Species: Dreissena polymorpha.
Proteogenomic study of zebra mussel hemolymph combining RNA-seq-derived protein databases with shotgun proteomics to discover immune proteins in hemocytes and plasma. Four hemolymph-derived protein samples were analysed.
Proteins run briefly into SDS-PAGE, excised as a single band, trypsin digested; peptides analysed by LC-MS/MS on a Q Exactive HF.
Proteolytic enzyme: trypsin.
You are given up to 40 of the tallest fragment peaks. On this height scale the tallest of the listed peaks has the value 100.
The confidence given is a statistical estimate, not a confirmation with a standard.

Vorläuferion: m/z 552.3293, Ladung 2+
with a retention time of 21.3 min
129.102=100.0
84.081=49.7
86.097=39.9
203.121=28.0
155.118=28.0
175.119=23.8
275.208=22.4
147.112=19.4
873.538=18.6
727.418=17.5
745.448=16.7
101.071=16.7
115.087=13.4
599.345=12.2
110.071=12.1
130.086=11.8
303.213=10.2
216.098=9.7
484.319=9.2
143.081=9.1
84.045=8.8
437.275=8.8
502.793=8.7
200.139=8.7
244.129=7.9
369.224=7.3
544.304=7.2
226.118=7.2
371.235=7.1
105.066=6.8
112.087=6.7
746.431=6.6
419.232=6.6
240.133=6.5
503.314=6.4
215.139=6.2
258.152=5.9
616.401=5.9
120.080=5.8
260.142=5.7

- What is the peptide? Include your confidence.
  VMKEILDKK - 99%

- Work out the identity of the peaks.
  84.045 imm(E-18)
84.081 imm(K-17)
86.097 imm(L/I)
129.102 y1-18
130.086 y1-17
147.112 y1
203.121 a2
275.208 y2
437.275 y7(2+)
502.793 y8(2+)
503.314 y4
616.401 y5
745.448 y6
873.538 y7

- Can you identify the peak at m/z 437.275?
  That's y7(2+) at m/z 437.275, in other words the last 7 residues (KEILDKK), charge 2+.